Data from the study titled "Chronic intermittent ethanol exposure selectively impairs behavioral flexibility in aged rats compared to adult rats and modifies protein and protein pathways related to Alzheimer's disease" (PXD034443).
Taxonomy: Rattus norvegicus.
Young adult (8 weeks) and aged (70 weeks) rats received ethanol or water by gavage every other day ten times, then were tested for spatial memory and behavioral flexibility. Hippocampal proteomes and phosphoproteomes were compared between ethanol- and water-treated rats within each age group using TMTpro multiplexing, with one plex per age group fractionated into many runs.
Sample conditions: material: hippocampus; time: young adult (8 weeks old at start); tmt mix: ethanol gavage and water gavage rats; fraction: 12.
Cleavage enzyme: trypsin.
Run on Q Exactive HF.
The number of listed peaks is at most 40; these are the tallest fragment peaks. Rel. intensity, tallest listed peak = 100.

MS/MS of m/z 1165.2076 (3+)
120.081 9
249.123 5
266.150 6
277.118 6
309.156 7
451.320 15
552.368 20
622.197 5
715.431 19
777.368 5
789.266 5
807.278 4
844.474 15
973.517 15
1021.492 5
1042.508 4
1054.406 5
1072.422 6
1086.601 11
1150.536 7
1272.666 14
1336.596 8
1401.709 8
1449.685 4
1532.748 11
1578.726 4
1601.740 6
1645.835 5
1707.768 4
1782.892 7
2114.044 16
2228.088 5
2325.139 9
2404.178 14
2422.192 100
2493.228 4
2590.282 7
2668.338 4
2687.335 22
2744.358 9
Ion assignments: 451.32 = y(1); 552.37 = y(2); 715.43 = y(3); 844.47 = y(4); 973.52 = y(5); 1086.60 = y(6); 1272.67 = y(8); 1401.71 = y(9); 1532.75 = y(10); 1645.84 = y(11); 1782.89 = y(12); 2114.04 = y(15); 2228.09 = y(16); 2325.14 = y(17); 2422.19 = y(18); 2493.23 = y(19); 2590.28 = y(20); 2687.34 = y(21); 2744.36 = y(22); 277.12 = b(2); 622.20 = b(5); 807.28 = b(7); 1072.42 = b(10); 2404.18 = y(18)-H2O; 789.27 = b(7)-H2O; 1054.41 = b(10)-H2O; 249.12 = a(2); 266.15 = int(PPA); 309.16 = int(PPN); 120.08 = Imm-F
Peptide candidates:
* FEDDDQGPPAPPNPFSHLMEGELEEYTK(tmtpro) | near certain, 99%
Mods: a TMTpro tag on K28; Error: +0.5 ppm; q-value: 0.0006; From protein: Gamma-adducin (Add3, Q62847); Position in protein: 540-567; Precursor neutral mass: 3492.601 Da; Order not fixed by the main ion series: F1-E2, P14-S16, G21-E22